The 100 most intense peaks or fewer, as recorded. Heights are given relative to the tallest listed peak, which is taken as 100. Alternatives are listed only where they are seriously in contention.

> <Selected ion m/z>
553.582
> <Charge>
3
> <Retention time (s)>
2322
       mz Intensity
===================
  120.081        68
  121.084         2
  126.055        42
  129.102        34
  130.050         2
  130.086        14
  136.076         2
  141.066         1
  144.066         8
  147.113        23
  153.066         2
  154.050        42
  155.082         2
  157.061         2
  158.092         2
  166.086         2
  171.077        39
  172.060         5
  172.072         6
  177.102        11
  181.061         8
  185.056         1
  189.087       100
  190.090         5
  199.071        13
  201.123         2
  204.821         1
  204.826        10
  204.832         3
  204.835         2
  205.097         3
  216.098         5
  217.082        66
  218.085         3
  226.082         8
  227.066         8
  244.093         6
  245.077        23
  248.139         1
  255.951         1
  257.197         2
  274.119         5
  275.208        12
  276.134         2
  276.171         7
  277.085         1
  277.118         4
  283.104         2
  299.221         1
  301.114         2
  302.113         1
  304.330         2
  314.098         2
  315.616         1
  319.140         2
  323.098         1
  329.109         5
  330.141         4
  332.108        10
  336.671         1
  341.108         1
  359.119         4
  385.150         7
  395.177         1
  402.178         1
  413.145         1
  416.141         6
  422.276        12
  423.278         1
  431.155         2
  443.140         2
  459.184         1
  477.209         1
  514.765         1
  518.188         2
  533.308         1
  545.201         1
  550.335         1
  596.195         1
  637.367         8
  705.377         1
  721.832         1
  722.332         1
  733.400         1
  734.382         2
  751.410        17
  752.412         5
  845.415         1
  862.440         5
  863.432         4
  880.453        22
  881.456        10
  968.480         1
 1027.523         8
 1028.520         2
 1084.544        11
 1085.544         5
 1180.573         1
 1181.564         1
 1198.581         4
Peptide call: SEDENGFENSQFKK, secure, 99%
PTMs: none
Matched intensity: 72%
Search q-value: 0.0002
Measured neutral mass: 1657.724 Da
Residues whose order the peaks leave open: S1-E2
Interpreted peaks:
120.08  Imm-F
121.08  Imm-F+i
129.10  y1-H2O
130.09  y1-NH3
147.11  y1
172.07  int(NG)
177.10  int(GF-CO)
189.09  a2
190.09  a2+i
199.07  b2-H2O
205.10  int(GF)
216.10  int(SQ)
217.08  b2
218.09  b2+i
226.08  int(EN-H2O)
227.07  int(ED-H2O)
244.09  int(EN)
245.08  int(ED)
248.14  int(QF-CO)
257.20  y2-H2O
275.21  y2
276.13  int(QF)
276.17  int(FK)
277.12  int(FE)
283.10  int(ENG-H2O)
301.11  int(ENG)
314.10  b3-H2O
319.14  int(NGF)
330.14  int(NSQ)
332.11  b3
341.11  int(DEN-H2O)
359.12  int(DEN)
416.14  int(DENG)
422.28  y3
423.28  y3+i
443.14  b4-H2O
459.18  int(ENSQ)
477.21  int(NSQF)
533.31  y4-NH3
550.34  y4
637.37  y5
721.83  y12(2+)
722.33  y12(2+)+i
733.40  y6-H2O
734.38  y6-NH3
751.41  y6
752.41  y6+i
862.44  y7-H2O
863.43  y7-NH3
880.45  y7
881.46  y7+i
1027.52  y8
1028.52  y8+i
1084.54  y9
1085.54  y9+i
1180.57  y10-H2O
1198.58  y10

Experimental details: Digested with trypsin. The instrument in this experiment was Q Exactive.